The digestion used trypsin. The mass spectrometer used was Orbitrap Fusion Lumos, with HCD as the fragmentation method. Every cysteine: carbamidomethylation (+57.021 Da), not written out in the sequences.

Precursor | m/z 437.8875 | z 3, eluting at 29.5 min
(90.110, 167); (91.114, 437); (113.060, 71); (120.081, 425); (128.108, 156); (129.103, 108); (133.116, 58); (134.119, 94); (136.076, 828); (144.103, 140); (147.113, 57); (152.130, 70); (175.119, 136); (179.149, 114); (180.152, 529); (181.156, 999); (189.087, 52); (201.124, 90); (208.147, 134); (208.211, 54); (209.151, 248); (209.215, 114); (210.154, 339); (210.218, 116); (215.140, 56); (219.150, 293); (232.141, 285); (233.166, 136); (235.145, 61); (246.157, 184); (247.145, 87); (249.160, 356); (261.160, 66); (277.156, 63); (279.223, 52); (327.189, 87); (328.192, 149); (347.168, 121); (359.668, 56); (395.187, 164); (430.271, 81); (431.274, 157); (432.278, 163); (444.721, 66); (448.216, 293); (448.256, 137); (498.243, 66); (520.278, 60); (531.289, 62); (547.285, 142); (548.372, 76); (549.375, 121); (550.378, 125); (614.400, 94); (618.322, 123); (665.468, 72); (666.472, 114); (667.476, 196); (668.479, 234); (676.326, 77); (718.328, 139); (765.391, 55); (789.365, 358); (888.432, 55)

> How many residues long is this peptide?
Number of residues: 11.

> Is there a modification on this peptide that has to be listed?
No modifications to list.

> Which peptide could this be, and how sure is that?
YLFVAGYHDAR (near certain)

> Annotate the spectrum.
120.081 (Imm-F), 136.076 (Imm-Y), 175.119 (y1+), 246.157 (y2+), 249.160 (a2+), 277.156 (b2+), 359.668 (y6++), 395.187 (y7++), 444.721 (y8++), 498.243 (y4+), 718.328 (y6+), 789.365 (y7+), 888.432 (y8+)

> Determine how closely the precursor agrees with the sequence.
Compared with the calculated m/z (437.8875), the error amounts to -0.1 ppm.